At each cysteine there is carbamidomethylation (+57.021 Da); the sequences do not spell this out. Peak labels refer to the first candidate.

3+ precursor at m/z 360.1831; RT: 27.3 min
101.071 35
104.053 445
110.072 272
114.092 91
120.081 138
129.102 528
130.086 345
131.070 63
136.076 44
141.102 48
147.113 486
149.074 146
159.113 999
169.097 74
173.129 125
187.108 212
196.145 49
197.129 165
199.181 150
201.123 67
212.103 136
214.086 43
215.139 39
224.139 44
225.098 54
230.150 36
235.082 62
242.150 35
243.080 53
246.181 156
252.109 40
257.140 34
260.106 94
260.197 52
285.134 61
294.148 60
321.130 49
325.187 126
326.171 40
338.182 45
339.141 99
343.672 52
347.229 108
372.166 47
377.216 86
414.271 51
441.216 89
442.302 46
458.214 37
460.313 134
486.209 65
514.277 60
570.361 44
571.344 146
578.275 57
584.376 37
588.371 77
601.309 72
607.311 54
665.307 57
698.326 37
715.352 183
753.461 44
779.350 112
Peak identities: 104.05 is imm. M | 110.07 is imm. H | 120.08 is imm. F | 129.10 is y1-H2O | 130.09 is y1-NH3 | 147.11 is y1 | 173.13 is a2 | 201.12 is b2 | 230.15 is y2-CH4SO | 294.15 is y2 | 321.13 is internal-NSH-H2O | 339.14 is internal-NSH | 372.17 is internal-SHF | 377.22 is y3-CH4SO | 441.22 is y3 | 486.21 is internal-NSHF | 514.28 is y4-CH4SO | 578.28 is y4 | 601.31 is y5-CH4SO | 665.31 is y5 | 715.35 is y6-CH4SO | 779.35 is y6
Peptide matches: {"LSVNSHFM(+15.99)K": "99%"}
Modified residues: oxidation on M8 | Molecular formula: C47H75N13O14S | Calculated mass: 1077.5277 Da | Share of listed intensity explained: 46% | Cleavages seen: 7 of 8 | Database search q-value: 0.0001 | Protein match: Acyl carrier protein, mitochondrial (Ndufab1, Q9CR21) | Protein positions: 98-106 | Species: Mus musculus | Order taken from the database: L1-S2

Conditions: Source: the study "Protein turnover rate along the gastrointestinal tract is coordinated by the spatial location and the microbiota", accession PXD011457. Material from Mus musculus was analysed. Recorded for this sample: fraction: SAX fraction pH 11. Digested with trypsin. MS/MS fragmentation: HCD.